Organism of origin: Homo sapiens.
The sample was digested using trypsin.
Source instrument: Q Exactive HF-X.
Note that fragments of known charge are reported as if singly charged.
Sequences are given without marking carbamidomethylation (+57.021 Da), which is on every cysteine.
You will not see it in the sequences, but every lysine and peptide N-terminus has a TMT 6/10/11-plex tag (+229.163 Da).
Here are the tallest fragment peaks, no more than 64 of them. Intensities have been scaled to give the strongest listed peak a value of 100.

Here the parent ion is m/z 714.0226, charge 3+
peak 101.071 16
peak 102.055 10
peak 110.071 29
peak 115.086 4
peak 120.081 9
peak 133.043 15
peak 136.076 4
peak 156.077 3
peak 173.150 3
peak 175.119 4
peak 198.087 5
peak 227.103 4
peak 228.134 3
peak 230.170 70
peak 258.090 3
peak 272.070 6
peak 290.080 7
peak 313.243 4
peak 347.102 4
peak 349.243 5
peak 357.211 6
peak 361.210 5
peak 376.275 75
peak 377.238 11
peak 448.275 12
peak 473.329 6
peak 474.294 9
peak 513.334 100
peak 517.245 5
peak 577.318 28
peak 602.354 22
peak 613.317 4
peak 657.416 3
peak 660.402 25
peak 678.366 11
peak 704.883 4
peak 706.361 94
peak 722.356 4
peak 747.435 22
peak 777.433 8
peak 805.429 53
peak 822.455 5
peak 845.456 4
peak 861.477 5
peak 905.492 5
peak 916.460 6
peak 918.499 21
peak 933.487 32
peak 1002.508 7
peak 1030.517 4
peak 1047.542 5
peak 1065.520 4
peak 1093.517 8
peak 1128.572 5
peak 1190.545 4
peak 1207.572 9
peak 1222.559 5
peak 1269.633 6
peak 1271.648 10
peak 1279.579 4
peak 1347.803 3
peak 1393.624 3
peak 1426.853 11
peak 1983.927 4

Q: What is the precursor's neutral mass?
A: In daltons, 2139.046, from (m/z − 1.00728) × 3.

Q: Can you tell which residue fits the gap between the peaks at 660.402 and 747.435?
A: The gap comes to 87.033. The residue that fits is serine (S), residue mass 87.032.

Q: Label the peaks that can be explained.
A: 376.275: y(1) +K, 513.334: y(2) +H, 660.402: y(3) +F, 747.435: y(4) +S, 861.477: y(5) +N, 918.499: y(6) +G, 1047.542: y(7) +E, 1207.572: y(8) +C, 377.238: b(1) +F, 448.275: b(2) +A, 577.318: b(3) +E, 706.361: b(4) +E, 805.429: b(5) +V, 933.487: b(6) +Q, 1093.517: b(7) +C, 1222.559: b(8) +E, 1279.579: b(9) +G, 1393.624: b(10) +N, 1030.517: y(7)-NH3, 1190.545: y(8)-NH3, 916.460: b(6)-NH3, 349.243: a(1), 678.366: a(4), 777.433: a(5), 905.492: a(6), 1065.520: a(7), 228.134: VQ internal, 272.070: CE-H2O internal, 290.080: CE internal, 347.102: CEG internal, 101.071: immonium Q, 102.055: immonium E, 110.071: immonium H, 120.081: immonium F, 133.043: immonium C(cam), 230.170: intact tag

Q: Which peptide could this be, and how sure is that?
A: FAEEVQCEGNSFHK (confidence 0.99)

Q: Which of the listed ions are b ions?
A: b1, b2, b3, b4, b5, b6, b7, b8, b9 and b10.

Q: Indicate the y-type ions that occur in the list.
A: y1, y2, y3, y4, y5, y6, y7 and y8.

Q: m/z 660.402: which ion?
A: The peak at m/z 660.402 is the ion y(3), which here means the last 3 residues (FHK), charge 1+.